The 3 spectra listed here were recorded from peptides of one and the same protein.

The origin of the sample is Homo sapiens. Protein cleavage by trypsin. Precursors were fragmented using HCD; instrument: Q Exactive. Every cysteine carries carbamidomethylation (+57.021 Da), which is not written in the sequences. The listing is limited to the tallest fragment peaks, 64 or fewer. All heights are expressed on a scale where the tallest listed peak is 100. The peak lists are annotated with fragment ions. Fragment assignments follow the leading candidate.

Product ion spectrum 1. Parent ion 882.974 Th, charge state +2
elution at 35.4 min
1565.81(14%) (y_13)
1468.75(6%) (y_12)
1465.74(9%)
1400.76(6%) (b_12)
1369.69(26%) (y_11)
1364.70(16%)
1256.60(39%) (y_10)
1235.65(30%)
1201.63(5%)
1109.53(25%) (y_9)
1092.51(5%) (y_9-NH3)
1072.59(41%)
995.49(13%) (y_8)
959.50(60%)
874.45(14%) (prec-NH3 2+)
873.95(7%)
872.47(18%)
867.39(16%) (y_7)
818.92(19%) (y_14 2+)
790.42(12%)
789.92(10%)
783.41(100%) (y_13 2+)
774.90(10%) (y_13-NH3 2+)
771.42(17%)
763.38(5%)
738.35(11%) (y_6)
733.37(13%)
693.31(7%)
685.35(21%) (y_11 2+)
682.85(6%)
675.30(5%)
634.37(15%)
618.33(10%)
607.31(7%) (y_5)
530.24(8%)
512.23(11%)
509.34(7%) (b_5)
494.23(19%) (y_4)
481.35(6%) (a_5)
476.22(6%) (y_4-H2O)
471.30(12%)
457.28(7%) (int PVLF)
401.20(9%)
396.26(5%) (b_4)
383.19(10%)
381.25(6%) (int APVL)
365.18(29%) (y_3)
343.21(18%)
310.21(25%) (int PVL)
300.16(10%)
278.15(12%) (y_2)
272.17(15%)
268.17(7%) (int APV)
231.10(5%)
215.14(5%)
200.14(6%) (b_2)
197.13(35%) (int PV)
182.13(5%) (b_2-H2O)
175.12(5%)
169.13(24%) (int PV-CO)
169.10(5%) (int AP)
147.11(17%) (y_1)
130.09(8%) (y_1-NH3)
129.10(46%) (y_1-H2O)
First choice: KAPVLFNKEMIESMK (prob. 99%)
Probably mixed in: ADLTEYLSTHYKAPR (2+, m/z 882.95): y_1 175.12, y_2 272.17, b_3 300.16, y_3 343.21, b_4 401.20, y_4 471.30, b_5 530.24, y_5 634.37, b_6 693.31, y_6 771.42, y_7 872.47, y_8 959.50, y_9 1072.59, y_10 1235.65, y_11 1364.70, y_12 1465.74

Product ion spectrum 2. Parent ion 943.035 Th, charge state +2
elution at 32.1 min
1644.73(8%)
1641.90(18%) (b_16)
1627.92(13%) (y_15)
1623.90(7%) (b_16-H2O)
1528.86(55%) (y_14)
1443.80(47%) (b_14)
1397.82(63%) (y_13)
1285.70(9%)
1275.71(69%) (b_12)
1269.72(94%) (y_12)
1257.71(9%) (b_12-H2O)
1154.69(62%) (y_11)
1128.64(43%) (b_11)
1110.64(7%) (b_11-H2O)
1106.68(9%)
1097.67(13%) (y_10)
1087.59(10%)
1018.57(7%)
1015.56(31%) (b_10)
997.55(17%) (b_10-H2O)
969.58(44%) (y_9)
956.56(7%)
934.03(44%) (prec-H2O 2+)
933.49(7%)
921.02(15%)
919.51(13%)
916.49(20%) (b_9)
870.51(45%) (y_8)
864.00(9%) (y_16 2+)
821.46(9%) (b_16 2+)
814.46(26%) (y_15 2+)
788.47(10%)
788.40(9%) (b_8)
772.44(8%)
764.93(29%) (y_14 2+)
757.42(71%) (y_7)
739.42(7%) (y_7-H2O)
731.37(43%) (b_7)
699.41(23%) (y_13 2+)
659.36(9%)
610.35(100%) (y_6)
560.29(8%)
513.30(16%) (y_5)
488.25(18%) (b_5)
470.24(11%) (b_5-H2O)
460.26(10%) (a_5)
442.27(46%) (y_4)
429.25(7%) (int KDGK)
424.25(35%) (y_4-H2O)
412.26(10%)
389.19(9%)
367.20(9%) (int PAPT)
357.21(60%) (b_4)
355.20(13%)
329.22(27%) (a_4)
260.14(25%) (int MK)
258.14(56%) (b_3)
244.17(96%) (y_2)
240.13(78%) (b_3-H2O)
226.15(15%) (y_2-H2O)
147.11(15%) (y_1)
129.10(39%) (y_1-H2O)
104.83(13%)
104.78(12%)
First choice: GTVVMKDGKVIFPAPTPK (prob. 99%)

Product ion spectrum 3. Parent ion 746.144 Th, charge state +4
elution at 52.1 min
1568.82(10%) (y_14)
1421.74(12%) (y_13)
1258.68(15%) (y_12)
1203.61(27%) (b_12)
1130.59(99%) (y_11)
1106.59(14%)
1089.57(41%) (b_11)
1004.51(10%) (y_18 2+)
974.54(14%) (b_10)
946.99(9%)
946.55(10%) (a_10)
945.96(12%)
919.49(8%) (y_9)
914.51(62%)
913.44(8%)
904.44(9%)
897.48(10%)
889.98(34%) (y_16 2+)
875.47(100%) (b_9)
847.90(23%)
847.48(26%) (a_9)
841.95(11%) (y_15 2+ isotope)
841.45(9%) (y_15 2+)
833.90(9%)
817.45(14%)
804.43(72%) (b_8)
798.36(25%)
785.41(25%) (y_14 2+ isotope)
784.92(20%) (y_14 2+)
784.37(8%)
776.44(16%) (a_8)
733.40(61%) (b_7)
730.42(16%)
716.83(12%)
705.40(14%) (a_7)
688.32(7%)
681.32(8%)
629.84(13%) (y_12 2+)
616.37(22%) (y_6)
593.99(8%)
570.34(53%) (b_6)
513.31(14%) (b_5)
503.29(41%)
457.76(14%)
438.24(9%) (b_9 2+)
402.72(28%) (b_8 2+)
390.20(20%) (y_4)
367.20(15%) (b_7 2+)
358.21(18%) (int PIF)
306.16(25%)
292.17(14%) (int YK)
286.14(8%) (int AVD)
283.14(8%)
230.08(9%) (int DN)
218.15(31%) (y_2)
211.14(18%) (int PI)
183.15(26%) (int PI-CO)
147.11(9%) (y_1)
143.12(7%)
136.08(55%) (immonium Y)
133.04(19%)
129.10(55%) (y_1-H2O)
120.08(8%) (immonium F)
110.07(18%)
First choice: RSLGVGYAAVDNPIFYKPNTAMLLGDAK (prob. 99%)

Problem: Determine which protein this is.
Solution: NAD(P) transhydrogenase, mitochondrial (NNT, Q13423).

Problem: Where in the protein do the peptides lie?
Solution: KAPVLFNKEMIESMK (324-338), GTVVMKDGKVIFPAPTPK (425-442), RSLGVGYAAVDNPIFYKPNTAMLLGDAK (1043-1070).

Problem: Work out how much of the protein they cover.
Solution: 61 of 1086 residues covered (6%).